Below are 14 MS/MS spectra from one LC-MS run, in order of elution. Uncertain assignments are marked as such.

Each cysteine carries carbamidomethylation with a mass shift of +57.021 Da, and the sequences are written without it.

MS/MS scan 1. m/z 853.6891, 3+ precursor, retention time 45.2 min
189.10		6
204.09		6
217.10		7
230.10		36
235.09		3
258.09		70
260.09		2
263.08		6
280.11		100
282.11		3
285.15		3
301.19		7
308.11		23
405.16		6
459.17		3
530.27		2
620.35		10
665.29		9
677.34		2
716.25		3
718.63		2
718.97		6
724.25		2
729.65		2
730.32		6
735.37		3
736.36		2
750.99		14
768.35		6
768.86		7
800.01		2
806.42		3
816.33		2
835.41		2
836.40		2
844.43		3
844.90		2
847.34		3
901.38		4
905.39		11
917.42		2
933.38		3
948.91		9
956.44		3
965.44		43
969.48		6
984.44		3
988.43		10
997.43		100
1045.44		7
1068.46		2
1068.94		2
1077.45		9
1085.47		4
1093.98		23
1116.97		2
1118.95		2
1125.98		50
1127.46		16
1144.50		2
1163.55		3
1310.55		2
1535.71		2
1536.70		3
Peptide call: CFPCPSGGCPQM[Oxidation]GHYADRYPGK picked at isotope +1 [good]
What each peak is:
y3 301.19
y5 620.35
y6 735.37
y7 806.42
y8 969.48
y10 1163.55
y13 1535.71
y13++ 768.35
y16++ 905.39
y17++ 948.91
y18++ 997.43
y19++ 1077.45
y20++ 1125.98
y20+++ 750.99
y21+++ 800.01
b2 308.11
b3 405.16
y13-CH4SO++ 736.36
y18-CH4SO++ 965.44
y18-H2O++ 988.43
y19-H2O++ 1068.46
y19-NH3++ 1068.94
y20-CH4SO++ 1093.98
y20-H2O++ 1116.97
a2 280.11
precursor-H2O+++ 847.34
int. PC-CO 230.10
int. PC 258.09
int. PSGGC 459.17
y13++ 13C 768.86

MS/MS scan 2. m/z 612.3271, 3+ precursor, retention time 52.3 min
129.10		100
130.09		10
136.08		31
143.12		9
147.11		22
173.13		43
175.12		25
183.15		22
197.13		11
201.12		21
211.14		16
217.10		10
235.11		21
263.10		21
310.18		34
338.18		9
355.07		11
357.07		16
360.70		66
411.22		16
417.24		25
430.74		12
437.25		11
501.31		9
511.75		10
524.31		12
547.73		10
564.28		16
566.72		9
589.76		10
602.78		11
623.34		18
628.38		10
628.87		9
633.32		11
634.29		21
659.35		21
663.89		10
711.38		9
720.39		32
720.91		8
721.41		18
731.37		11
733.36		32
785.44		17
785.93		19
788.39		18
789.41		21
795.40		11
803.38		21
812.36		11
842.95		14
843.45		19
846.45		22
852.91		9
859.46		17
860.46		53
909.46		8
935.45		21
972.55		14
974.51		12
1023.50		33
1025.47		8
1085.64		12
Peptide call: GRTFGDVLQPAKPEYR picked at isotope +1 [good]
What each peak is:
y1 175.12
y2 338.18
y4 564.28
y7 860.46
y7++ 430.74
b6 634.29
b7 733.36
b8 846.45
b9 974.51
Imm-Y 136.08

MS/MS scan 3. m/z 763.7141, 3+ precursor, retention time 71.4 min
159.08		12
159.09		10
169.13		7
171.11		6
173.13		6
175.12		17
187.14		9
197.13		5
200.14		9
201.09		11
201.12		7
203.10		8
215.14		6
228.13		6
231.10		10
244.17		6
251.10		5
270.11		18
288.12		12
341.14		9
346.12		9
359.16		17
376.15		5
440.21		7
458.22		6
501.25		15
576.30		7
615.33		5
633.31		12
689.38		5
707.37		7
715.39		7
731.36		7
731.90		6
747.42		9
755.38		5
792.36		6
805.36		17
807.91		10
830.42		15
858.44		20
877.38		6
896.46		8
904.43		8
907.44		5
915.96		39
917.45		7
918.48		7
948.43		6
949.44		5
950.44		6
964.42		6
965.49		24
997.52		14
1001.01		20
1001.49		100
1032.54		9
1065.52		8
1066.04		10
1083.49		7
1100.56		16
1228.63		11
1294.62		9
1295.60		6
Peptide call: TEGGATLTVREDQ[Deamidated]VFPMNPPK picked at isotope +1 [tentative]
What each peak is:
y2 244.17
y3++ 171.11
y4++ 228.13
y18++ 1001.01
b2 231.10
b3 288.12
b8 731.36
b9 830.42
b17++ 917.45
b3-H2O 270.11
a2 203.10

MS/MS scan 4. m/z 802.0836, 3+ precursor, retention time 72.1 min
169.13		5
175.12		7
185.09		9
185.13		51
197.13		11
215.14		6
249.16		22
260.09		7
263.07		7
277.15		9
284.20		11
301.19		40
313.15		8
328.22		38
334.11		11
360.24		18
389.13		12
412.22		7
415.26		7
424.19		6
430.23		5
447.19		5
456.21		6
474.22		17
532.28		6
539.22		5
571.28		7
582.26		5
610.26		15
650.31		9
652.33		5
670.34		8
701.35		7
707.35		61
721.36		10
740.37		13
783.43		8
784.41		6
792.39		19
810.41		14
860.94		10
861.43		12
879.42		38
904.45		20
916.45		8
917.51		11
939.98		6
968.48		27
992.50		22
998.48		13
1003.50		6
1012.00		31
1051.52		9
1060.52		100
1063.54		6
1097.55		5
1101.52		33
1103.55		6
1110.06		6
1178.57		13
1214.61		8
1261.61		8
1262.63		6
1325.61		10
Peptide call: AIVPSGASTGAFEAVELRDGDKGR picked at isotope +1 [good]
What each peak is:
y1 175.12
y3 360.24
y15++ 810.41
y16++ 860.94
y17++ 904.45
y18++ 939.98
y19++ 968.48
y20++ 1012.00
y21++ 1060.52
y21+++ 707.35
y22++ 1110.06
y22+++ 740.37
b2 185.13
b3 284.20
y21-H2O++ 1051.52
int. PSGA 313.15
y16++ 13C 861.43

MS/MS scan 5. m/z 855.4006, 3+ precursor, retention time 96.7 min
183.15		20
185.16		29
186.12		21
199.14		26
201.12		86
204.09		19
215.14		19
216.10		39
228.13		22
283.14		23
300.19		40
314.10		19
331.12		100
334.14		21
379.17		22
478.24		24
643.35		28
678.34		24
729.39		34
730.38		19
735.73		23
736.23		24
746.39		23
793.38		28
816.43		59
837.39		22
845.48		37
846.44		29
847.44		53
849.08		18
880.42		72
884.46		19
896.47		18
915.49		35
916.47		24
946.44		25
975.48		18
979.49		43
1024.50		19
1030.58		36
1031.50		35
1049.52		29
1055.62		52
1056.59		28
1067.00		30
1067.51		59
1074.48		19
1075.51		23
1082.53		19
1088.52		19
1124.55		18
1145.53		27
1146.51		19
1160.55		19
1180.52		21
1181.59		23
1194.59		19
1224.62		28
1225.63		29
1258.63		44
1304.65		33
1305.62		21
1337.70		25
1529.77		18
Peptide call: TNDVAGDGTTTATVLAQAMVHEGM[Oxidation]R picked at isotope +2 [tentative]; TNDVAGDGTTTATVLAQAM[Oxidation]VHEGMR picked at isotope +2 [tentative]
What each peak is (first sequence):
y3 379.17
y8 946.44
y9 1074.48
y10 1145.53
y14 1529.77
y20++ 1031.50
y21++ 1067.00
b2 216.10
b3 331.12
b3-NH3 314.10
y21++ 13C 1067.51

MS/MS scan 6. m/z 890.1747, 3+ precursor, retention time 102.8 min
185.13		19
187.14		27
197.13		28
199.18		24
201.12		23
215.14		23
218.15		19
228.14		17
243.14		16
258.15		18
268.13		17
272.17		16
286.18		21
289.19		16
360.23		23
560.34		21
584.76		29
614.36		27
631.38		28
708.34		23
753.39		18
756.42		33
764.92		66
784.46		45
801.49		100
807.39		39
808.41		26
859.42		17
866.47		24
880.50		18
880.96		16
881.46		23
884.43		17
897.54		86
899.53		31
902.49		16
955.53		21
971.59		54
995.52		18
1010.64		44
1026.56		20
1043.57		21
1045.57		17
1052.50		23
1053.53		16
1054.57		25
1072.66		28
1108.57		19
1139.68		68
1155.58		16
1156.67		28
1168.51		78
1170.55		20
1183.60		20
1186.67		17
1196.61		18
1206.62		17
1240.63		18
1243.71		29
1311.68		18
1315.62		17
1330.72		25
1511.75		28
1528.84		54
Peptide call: GILKEGSVIIEPTSGNTGIGLASIAAAK picked at isotope +1 [tentative]; GLLKEGSVIIEPTSGNTGIGLASIAAAK picked at isotope +1 [tentative]
What each peak is (first sequence):
y2 218.15
y3 289.19
y4 360.23
y6 560.34
y7 631.38
y9 801.49
y11 971.59
y13 1186.67
y14 1243.71
y15 1330.72
y17 1528.84
y17++ 764.92
b8 784.46
b9 897.54
b10 1010.64
b11 1139.68
b22++ 1054.57
y2-NH3 201.12
y7-NH3 614.36
y17-NH3++ 756.42
y22-H2O++ 1026.56
b9-NH3 880.50
b22-H2O++ 1045.57
int. LA 185.13
int. IE-CO 215.14
int. GIG 228.14
int. IE 243.14
int. KE 258.15

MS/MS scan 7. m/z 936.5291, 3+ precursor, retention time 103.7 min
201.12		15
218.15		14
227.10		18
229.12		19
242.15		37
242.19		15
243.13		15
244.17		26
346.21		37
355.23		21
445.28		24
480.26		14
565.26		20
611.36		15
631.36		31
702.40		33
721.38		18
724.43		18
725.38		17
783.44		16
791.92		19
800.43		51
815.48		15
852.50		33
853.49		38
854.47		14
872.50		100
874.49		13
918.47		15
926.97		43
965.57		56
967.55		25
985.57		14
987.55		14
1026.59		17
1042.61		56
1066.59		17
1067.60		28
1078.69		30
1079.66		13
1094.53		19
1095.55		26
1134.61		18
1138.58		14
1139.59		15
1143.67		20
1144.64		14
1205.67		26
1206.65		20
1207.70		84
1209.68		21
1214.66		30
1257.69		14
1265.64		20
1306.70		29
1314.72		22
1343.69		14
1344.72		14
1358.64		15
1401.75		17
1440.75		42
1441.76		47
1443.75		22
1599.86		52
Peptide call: AGIIKPGNTIIEPTSGNTGIGLAWVGAAK picked at isotope +1 [good]
What each peak is:
y2 218.15
y4 346.21
y5 445.28
y6 631.36
y7 702.40
y8 815.48
y9 872.50
y11 1042.61
y12 1143.67
y13 1257.69
y14 1314.72
y15 1401.75
y17 1599.86
y17++ 800.43
b3 242.15
b4 355.23
b9 852.50
b10 965.57
b12 1207.70
y2-NH3 201.12
y17-NH3++ 791.92
int. EP 227.10
int. IK 242.19

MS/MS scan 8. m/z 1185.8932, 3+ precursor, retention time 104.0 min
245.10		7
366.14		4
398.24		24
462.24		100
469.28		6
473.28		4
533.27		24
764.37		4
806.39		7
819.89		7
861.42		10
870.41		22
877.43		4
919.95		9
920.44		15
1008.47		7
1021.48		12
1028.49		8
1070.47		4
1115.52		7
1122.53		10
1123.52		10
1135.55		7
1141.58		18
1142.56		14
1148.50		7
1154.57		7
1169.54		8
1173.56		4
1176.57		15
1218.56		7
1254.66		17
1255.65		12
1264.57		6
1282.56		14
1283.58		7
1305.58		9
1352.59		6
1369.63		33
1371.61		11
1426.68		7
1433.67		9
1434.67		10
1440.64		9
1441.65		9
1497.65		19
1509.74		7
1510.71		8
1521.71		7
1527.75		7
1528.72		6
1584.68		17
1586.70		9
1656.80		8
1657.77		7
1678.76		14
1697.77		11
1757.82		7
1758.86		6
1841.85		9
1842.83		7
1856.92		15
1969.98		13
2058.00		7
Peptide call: TVVFNTNHDILDGTETVISGASCTTNCLAPM[Oxidation]AK picked at isotope +2 [good]; TVVFNTNHDILDGTETVISGASCTTNCLAP[Oxidation]MAK picked at isotope +2 [speculative]
What each peak is (first sequence):
y4 462.24
y5 533.27
y7 806.39
y8 920.44
y9 1021.48
y10 1122.53
y11 1282.56
y13 1440.64
y14 1497.65
y15 1584.68
y16 1697.77
b9 1028.49
b10 1141.58
b11 1254.66
b13 1426.68
b14 1527.75
b14++ 764.37
b15 1656.80
b16 1757.82
b17 1856.92
b18 1969.98
y4-CH4SO 398.24
y5-CH4SO 469.28
y11-CH4SO 1218.56
y11-H2O 1264.57
b14-H2O 1509.74
b14-NH3 1510.71
b15-H2O++ 819.89
b16-H2O++ 870.41
b17-H2O++ 919.95
b30-NH3++ 1586.70
int. PM[Oxidation] 245.10
y13 13C 1441.65

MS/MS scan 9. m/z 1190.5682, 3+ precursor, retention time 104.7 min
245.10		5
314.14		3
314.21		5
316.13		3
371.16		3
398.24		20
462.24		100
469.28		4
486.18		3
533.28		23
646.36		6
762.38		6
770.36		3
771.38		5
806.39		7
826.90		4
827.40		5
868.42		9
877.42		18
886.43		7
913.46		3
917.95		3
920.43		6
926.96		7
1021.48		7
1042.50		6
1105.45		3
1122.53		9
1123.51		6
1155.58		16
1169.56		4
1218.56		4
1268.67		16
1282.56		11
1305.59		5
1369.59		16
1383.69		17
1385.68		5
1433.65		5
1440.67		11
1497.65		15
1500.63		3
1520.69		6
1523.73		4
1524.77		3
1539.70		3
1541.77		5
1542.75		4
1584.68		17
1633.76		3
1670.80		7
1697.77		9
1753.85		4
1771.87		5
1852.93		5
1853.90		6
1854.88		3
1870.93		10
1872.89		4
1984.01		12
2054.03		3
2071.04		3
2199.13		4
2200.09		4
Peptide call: TIVFNTNHDILDGTETVISGASCTTNCLAPM[Oxidation]AK picked at isotope +2 [good]; TIVFNTNHDILDGTETVISGASCTTNCLAP[Oxidation]MAK picked at isotope +2 [speculative]
What each peak is (first sequence):
y4 462.24
y5 533.28
y6 646.36
y7 806.39
y8 920.43
y9 1021.48
y10 1122.53
y11 1282.56
y12 1369.59
y14 1497.65
y15 1584.68
y16 1697.77
b3 314.21
b9 1042.50
b10 1155.58
b11 1268.67
b12 1383.69
b14 1541.77
b14++ 771.38
b15 1670.80
b16 1771.87
b16++ 886.43
b17 1870.93
b18 1984.01
b19 2071.04
y4-CH4SO 398.24
y5-CH4SO 469.28
y11-CH4SO 1218.56
y12-CH4SO 1305.59
y14-CH4SO 1433.65
y15-CH4SO 1520.69
y16-CH4SO 1633.76
b14-H2O++ 762.38
b15-H2O++ 826.90
b15-NH3++ 827.40
b16-H2O 1753.85
b16-H2O++ 877.42
b17-H2O 1852.93
b17-NH3 1853.90
b17-H2O++ 926.96
b19-NH3 2054.03
int. PM[Oxidation] 245.10
int. APM[Oxidation] 316.13

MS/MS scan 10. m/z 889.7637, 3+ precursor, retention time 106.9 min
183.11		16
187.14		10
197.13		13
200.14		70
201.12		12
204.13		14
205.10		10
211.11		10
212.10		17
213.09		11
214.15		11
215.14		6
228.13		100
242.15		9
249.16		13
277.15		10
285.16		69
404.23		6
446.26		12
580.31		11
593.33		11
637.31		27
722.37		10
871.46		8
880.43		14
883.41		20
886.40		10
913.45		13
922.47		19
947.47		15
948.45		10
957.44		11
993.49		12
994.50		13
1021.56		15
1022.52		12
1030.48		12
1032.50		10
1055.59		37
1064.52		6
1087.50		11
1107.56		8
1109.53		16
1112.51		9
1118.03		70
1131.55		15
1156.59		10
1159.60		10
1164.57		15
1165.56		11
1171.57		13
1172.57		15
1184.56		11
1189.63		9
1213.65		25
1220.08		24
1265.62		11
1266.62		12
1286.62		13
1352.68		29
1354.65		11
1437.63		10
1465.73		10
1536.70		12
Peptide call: NLGFPEDGFSHISTGGGASLEFLEGK picked at isotope +1 [firm]
What each peak is:
y2 204.13
y4 446.26
y5 593.33
y6 722.37
y11 1107.56
y12 1164.57
y13 1265.62
y14 1352.68
y15 1465.73
y19++ 947.47
y22++ 1118.03
y24++ 1220.08
b2 228.13
b3 285.16
y22-NH3++ 1109.53
b2-NH3 211.11
a2 200.14
int. IS-H2O 183.11
int. IS 201.12
y13 13C 1266.62

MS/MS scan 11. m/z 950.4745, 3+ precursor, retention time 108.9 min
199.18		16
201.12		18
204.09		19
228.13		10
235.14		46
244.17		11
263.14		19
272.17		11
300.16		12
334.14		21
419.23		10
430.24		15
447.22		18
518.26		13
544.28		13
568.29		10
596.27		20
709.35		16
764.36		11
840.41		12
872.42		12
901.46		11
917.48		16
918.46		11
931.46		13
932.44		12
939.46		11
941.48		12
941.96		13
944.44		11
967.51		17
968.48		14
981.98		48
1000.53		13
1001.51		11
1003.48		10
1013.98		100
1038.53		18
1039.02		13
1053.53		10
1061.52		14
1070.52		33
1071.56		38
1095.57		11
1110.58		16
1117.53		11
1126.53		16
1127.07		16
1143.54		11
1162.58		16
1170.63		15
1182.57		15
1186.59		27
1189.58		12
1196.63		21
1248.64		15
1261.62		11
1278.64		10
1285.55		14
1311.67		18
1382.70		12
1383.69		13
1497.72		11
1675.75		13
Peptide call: YVFDAIIPADM[Oxidation]VDADTKYFINPTGR picked at isotope +1 [firm]
What each peak is:
y4 430.24
y5 544.28
y8 967.51
y9 1095.57
y10 1196.63
y11 1311.67
y12 1382.70
y13 1497.72
y15++ 872.42
y18++ 1013.98
y19++ 1070.52
y20++ 1127.07
y21++ 1162.58
b2 263.14
b5 596.27
b6 709.35
y18-CH4SO++ 981.98
y19-H2O++ 1061.52
b17-H2O++ 932.44
a2 235.14
int. DAI 300.16
int. FDA 334.14
int. FDAI 447.22
y12 13C 1383.69

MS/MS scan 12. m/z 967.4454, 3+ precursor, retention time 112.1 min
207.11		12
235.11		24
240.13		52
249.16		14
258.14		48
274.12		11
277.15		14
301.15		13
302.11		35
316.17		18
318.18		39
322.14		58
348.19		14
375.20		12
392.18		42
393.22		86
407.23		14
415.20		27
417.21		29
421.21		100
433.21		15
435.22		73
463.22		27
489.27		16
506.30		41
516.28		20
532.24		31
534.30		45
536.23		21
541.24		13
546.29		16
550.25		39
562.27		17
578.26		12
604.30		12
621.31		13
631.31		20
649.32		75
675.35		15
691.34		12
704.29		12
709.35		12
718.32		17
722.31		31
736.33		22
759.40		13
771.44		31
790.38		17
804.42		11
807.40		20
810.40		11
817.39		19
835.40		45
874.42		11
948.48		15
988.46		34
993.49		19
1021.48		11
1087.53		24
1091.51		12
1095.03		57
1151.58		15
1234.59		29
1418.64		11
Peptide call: NGDEFSKELASLCDVFVNDAFGTAHR picked at isotope +1 [speculative]; N[Deamidated]GDEFSKELASLCDVFVNDAFGTAHR [speculative]
What each peak is (first sequence):
y7 759.40
y8 874.42
y9 988.46
y10 1087.53
y11 1234.59
b10 1091.51

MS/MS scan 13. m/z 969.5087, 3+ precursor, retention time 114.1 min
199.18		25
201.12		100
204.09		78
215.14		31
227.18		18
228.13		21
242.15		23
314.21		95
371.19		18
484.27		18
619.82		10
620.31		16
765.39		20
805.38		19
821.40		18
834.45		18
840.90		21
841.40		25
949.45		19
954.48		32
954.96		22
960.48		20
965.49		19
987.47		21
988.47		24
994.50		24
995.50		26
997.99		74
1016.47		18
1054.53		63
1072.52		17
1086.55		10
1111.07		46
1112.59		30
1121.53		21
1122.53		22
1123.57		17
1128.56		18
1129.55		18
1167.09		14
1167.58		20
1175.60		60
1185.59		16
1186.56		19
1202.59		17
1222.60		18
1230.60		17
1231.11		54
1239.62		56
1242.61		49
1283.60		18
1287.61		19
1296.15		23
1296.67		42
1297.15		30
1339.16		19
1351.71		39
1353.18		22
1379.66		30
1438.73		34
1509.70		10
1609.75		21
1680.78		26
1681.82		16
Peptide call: TVLIQELISNIATEHGGYSIFTGVGER picked at isotope +2 [good]
What each peak is:
y7 765.39
y9 965.49
y10 1128.56
y11 1185.59
y12 1242.61
y13 1379.66
y15 1609.75
y15++ 805.38
y16 1680.78
y16++ 840.90
y18++ 954.48
y19++ 997.99
y20++ 1054.53
y21++ 1111.07
y22++ 1175.60
y23++ 1239.62
y24++ 1296.15
b2 201.12
b3 314.21
y11-H2O 1167.58
y22-NH3++ 1167.09
y23-H2O++ 1230.60
y23-NH3++ 1231.11
int. LI-CO 199.18
int. LI 227.18
int. NI 228.13
int. IQ 242.15
int. IQE 371.19
int. LIQE 484.27
y16++ 13C 841.40

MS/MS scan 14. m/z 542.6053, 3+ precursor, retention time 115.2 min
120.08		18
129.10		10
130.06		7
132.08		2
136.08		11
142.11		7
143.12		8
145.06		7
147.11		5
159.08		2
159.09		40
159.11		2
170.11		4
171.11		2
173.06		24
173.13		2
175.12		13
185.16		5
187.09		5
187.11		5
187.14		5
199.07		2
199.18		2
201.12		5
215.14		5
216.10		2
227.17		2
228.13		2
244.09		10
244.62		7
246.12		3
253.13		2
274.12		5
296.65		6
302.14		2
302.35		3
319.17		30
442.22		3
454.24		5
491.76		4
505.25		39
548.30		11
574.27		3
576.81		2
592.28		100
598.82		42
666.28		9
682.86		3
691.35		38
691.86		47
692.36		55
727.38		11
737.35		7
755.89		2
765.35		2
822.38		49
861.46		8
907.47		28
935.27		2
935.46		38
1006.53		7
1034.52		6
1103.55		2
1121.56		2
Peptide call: unknown

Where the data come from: Cleavage enzyme: trypsin.